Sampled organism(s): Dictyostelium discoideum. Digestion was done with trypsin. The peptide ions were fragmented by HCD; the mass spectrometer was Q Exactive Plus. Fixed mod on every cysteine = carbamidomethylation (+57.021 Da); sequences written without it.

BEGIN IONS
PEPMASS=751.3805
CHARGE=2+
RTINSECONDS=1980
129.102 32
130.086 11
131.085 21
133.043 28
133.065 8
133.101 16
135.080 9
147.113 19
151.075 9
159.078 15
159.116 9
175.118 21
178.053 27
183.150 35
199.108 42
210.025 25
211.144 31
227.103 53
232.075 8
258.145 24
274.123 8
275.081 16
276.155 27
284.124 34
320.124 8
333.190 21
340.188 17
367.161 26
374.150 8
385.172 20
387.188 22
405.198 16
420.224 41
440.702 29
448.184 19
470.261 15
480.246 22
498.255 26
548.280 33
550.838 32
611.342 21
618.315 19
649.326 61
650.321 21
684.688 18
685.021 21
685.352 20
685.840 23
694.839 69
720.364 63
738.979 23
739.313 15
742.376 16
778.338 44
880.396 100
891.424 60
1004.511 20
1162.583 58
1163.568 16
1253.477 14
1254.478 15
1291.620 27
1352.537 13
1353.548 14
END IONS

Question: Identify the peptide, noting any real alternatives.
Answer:
* LPEGTIICNVEEK, 0.99

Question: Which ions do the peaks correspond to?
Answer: 129.10 (y1-H2O); 130.09 (y1-NH3); 133.04 (imm(C(cam))); 147.11 (y1); 183.15 (a2); 211.14 (b2); 258.15 (y2-H2O); 276.16 (y2); 284.12 (internal-PEG); 340.19 (b3); 374.15 (internal-CNV); 385.17 (internal-PEGT); 387.19 (y3-H2O); 405.20 (y3); 470.26 (a5); 480.25 (b5-H2O); 498.26 (b5); 611.34 (b6); 618.32 (y5); 685.84 (y12-H2O++); 694.84 (y12++); 742.38 (p-H2O++); 778.34 (y6); 891.42 (y7); 1004.51 (y8); 1162.58 (y10); 1291.62 (y11)

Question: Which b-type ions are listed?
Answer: b2, b3, b5 and b6.

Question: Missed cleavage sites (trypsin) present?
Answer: No.

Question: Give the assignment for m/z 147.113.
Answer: The ion at m/z 147.113 is y1, corresponding to the last residue (K), charge 1+.